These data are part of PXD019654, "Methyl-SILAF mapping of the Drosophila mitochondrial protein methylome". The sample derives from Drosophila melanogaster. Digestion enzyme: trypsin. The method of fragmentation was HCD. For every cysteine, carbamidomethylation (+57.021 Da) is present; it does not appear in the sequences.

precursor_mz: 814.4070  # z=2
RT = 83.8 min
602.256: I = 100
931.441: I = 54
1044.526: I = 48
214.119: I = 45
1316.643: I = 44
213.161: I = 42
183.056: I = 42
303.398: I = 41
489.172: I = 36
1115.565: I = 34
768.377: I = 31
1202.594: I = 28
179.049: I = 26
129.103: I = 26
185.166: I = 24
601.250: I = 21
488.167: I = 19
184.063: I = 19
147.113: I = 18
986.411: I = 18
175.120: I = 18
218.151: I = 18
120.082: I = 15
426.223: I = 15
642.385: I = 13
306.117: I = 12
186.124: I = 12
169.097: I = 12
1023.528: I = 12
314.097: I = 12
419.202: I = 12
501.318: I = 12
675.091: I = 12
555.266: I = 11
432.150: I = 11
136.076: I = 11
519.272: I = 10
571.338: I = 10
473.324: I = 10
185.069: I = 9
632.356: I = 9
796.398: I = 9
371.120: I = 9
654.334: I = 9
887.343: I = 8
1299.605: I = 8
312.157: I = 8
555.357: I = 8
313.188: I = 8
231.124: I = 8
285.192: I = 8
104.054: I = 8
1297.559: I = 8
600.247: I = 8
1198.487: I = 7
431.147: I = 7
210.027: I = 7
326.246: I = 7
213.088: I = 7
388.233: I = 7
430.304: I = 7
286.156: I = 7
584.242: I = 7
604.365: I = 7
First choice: TMEEHCVVPDVIAK [60%]
Observed mass: 1626.799 Da
Assignments: 147.113 y1+; 218.151 y2+; 430.304 y4+; 642.385 y6+; 887.343 b7+; 986.411 b8+; 1198.487 b10+; 1297.559 b11+; 129.103 y1-H2O+; 104.054 M immonium